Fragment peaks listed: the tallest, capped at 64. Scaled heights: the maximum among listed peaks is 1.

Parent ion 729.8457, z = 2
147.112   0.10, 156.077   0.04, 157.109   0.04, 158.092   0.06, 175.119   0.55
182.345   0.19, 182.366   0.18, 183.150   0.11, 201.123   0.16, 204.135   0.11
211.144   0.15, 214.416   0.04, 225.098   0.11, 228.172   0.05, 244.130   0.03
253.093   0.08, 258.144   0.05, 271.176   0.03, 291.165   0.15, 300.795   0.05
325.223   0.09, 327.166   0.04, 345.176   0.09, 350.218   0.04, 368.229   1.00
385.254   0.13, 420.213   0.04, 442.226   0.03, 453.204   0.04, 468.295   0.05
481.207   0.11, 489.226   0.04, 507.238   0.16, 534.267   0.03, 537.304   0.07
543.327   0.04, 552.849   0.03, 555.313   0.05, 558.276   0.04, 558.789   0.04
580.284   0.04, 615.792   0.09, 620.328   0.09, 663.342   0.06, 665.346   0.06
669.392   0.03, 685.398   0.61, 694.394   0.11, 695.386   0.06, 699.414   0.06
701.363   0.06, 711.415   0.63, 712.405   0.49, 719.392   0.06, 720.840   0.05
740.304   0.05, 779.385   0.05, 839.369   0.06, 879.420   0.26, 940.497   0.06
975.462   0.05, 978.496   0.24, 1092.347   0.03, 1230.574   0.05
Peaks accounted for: 147.112 [y1]; 201.123 [a2]; 204.135 [y2]; 291.165 [y3]; 420.213 [y4]; 481.207 [b4]; 489.226 [y5-H2O]; 507.238 [y5]; 558.276 [y10²⁺]; 580.284 [b5]; 615.792 [y11²⁺]; 620.328 [y6]; 663.342 [y12-H2O²⁺]; 719.392 [y7]; 720.840 [p-H2O²⁺]; 740.304 [b6]; 839.369 [b7]; 879.420 [y8]; 978.496 [y9]; 1230.574 [y11]
What it could be:
1. DLN[Deamidated]HVC[Carbamidomethyl]VISESGK (confidence 0.99)
Modifications: deamidation on N3 and carbamidomethylation on C6; Elemental formula: C60H99N17O23S; Theoretical neutral mass: 1457.6820 Da; Error: -3.6 ppm; Share of listed intensity explained: 25%; Backbone bonds with an ion: 11 of 12; Measured neutral mass: 1457.677 Da

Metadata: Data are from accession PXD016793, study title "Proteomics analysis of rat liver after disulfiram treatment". Sample: Rattus norvegicus. Sample conditions: strain: Sprague-Dawley; material: liver; treatment: disulfiram; dose: 100 mg/kg body weight; medium: standard diet; time: 12 weeks. Proteins were proteolysed with trypsin. Measured on Q Exactive (HCD).